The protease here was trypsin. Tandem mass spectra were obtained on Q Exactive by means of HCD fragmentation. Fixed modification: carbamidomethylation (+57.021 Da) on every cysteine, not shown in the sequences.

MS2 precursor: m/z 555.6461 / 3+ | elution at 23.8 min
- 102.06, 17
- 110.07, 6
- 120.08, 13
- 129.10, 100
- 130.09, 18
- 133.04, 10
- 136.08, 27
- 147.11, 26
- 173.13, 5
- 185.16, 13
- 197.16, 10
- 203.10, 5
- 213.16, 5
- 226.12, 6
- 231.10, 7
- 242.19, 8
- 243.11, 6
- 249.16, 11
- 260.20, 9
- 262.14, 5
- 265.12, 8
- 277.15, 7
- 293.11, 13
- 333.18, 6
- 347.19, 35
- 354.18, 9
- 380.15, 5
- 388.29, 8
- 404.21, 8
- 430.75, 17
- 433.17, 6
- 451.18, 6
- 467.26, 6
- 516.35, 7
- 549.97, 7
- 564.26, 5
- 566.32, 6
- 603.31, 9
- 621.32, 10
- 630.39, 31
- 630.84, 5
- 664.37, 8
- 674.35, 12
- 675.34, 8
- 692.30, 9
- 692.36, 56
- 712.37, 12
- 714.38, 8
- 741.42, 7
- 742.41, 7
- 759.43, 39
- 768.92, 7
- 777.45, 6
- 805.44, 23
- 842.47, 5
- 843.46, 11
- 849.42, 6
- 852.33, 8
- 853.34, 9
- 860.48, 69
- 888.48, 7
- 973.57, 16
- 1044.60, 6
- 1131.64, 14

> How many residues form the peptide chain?
The peptide has 14 residues.

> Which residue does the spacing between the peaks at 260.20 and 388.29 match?
Measured gap 128.09 versus residue mass 128.09: a match to lysine (K).

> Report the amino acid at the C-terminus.
Lysine, K.

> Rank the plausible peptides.
KLYESALTENQKLK (very strong)

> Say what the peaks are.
{"147.11": "y1", "260.20": "y2", "388.29": "y3", "516.35": "y4", "630.39": "y5", "759.43": "y6", "860.48": "y7", "430.75": "y7 2+", "973.57": "y8", "1044.60": "y9", "1131.64": "y10", "566.32": "y10 2+", "630.84": "y11 2+", "712.37": "y12 2+", "768.92": "y13 2+", "242.19": "b2", "621.32": "b5", "692.36": "b6", "805.44": "b7", "129.10": "y1-H2O", "130.09": "y1-NH3", "741.42": "y6-H2O", "742.41": "y6-NH3", "842.47": "y7-H2O", "843.46": "y7-NH3", "603.31": "b5-H2O", "674.35": "b6-H2O", "675.34": "b6-NH3", "888.48": "b8-H2O", "664.37": "a6", "777.45": "a7", "549.97": "p-NH3 3+", "203.10": "internal-TE-CO", "231.10": "internal-TE", "243.11": "internal-NQ", "249.16": "internal-LY-CO", "265.12": "internal-YE-CO", "277.15": "internal-LY", "293.11": "internal-YE", "380.15": "internal-YES", "451.18": "internal-YESA", "102.06": "imm(E)", "136.08": "imm(Y)"}
Another precursor seems to contribute: YKAAFTECCQAADK (3+, m/z 554.91): y2 262.14, y3 333.18, y4 404.21, y6 692.30, y7 852.33